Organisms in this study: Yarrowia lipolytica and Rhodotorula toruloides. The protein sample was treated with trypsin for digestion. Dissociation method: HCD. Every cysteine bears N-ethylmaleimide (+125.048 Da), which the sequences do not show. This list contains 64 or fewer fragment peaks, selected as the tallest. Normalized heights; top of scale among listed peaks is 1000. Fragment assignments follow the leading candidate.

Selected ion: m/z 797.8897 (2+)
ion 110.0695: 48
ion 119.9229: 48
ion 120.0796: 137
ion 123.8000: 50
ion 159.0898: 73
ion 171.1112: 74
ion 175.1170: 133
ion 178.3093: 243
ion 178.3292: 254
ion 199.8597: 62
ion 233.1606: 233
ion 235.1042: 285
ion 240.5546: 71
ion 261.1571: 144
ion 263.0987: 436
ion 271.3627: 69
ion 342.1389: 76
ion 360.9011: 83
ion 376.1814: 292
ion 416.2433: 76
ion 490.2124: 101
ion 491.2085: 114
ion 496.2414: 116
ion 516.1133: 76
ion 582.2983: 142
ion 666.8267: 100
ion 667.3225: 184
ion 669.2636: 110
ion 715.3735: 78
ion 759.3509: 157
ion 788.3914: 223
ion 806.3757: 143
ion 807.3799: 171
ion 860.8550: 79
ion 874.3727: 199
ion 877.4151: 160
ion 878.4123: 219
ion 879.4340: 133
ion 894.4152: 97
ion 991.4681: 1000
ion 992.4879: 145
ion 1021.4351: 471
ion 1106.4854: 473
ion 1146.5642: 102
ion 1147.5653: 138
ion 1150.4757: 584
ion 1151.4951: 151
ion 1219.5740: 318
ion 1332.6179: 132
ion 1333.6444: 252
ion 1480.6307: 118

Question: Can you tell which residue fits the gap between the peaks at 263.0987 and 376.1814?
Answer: Subtraction gives 113.0827, which matches the residue mass of leucine or isoleucine (L/I) (113.0841).

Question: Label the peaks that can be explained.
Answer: 175.12 [y1+ +R], 490.21 [y4+ +DEA], 894.42 [y7+ +YQI], 991.47 [y8+ +P], 496.24 [y8++], 1106.49 [y9+ +D], 1219.57 [y10+ +L], 666.83 [y11++ +I], 263.10 [b2+ +DF], 376.18 [b3+ +I], 235.10 [a2+], 120.08 [F immonium]

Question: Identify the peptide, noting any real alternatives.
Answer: DFILDPYQIDEAR
Match probability: 0.99